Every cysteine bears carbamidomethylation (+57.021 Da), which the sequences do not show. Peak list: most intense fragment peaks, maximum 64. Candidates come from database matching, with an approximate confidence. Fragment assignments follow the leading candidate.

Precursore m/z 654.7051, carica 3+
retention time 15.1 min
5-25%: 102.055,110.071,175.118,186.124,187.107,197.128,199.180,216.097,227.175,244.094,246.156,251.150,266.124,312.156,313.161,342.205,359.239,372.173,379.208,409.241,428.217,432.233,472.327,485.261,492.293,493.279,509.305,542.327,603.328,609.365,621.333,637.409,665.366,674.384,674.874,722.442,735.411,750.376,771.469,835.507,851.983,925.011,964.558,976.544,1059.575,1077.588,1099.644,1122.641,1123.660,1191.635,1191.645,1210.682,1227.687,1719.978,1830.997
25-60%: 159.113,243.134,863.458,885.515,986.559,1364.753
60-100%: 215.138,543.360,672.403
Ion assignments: {"175.12": "y1", "246.16": "y2", "359.24": "y3", "472.33": "y4", "543.36": "y5", "672.40": "y6", "771.47": "y7", "885.52": "y8", "986.56": "y9", "1099.64": "y10", "1227.69": "y11", "1364.75": "y12", "1719.98": "y15", "925.01": "y16²⁺", "243.13": "b2", "372.17": "b3", "485.26": "b4", "735.41": "b6", "863.46": "b7", "432.23": "b7²⁺", "976.54": "b8", "1077.59": "b9", "1191.64": "b10", "1210.68": "y11-NH3", "851.98": "y15-NH3²⁺", "1831.00": "y16-H2O", "1059.58": "b9-H2O", "215.14": "a2", "199.18": "int II-CO", "216.10": "int TN", "227.18": "int II", "251.15": "int IH", "266.12": "int HQ", "379.21": "int IHQ", "492.29": "int IIHQ", "493.28": "int EIIH", "102.06": "immonium E", "110.07": "immonium H"}
Proposed peptide: LEEIIHQITNVEALIAR, 50% / LEEIIHQITNVEAIIAR, 50%

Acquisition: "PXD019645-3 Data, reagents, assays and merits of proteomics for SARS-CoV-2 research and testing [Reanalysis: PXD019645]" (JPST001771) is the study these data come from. Sample details: material: cells. Proteins were digested with trypsin. The peptides were measured on Orbitrap Fusion Lumos.